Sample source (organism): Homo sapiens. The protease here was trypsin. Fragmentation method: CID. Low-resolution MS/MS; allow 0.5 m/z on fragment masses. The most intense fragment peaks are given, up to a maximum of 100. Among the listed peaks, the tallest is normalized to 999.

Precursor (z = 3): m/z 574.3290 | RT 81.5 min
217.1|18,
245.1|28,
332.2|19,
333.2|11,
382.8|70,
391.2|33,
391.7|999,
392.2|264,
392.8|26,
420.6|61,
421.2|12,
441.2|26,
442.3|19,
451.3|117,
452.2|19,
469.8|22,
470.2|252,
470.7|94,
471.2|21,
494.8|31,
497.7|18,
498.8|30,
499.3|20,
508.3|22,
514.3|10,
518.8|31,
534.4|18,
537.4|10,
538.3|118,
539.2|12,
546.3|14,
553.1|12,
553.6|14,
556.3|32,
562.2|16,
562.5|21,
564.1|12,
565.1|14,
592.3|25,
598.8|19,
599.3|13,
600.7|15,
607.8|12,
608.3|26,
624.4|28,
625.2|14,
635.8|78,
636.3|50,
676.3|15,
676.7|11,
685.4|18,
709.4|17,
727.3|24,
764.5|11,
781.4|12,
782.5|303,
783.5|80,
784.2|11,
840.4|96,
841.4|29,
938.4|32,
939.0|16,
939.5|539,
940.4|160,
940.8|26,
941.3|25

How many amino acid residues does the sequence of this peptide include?
10 residues in total.

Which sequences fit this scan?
{"[TMTpro]-YGSDIVPFSK[TMTpro]": "99%"}

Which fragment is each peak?
y4 2+: 391.7
b5 2+: 420.6
y5 2+: 441.2
y1: 451.3
y1 isotope: 452.2
b6 2+: 470.2
b7 2+: 518.8
y2: 538.3
y2 isotope: 539.2
b8 2+: 592.3
b9 2+: 635.8
b4: 727.3
y4: 782.5
y4 isotope: 783.5
b5: 840.4
b5 isotope: 841.4
b6: 939.5
b6 isotope: 940.4